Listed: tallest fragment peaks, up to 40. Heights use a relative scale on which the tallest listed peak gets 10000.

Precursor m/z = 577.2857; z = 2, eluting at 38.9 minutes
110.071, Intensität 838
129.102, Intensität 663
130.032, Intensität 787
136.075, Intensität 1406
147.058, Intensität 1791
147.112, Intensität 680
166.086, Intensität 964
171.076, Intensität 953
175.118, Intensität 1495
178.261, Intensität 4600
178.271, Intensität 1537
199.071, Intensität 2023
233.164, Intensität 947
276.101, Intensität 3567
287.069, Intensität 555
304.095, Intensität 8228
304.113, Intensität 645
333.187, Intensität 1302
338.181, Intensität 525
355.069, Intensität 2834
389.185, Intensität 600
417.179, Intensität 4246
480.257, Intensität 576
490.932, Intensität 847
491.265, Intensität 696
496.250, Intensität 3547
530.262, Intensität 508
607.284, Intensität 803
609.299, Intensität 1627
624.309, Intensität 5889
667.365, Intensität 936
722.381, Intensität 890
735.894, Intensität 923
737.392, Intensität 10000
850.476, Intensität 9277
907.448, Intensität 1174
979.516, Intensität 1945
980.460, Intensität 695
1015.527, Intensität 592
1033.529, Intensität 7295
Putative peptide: C[+71.0371]EILQYSAR (confidence 0.90)
PTMs: propionamide on C1 | Elemental formula: C49H80N14O16S | Calculated mass: 1152.5597 Da | Precursor mass error: -2.5 ppm | Bond coverage: 7 of 8 | From protein: NADH dehydrogenase [ubiquinone] 1 alpha subcomplex subunit 10, mitochondrial (NDUFA10, A0A8I5N3V0) | Residues: 253-261 | Observed mass: 1152.557 Da | Order taken from the database: S7-A8
Fragment assignments:
175.12,y1
333.19,y3
496.25,y4
624.31,y5
737.39,y6
850.48,y7
979.52,y8
304.10,b2
417.18,b3
530.26,b4
607.28,y5-NH3
147.06,a1
276.10,a2
389.19,a3
136.08,immonium Y

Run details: Sample details: organism: Papio (baboon). Enzyme: trypsin. The measurements used Orbitrap Fusion Lumos as the mass spectrometer and HCD for fragmentation.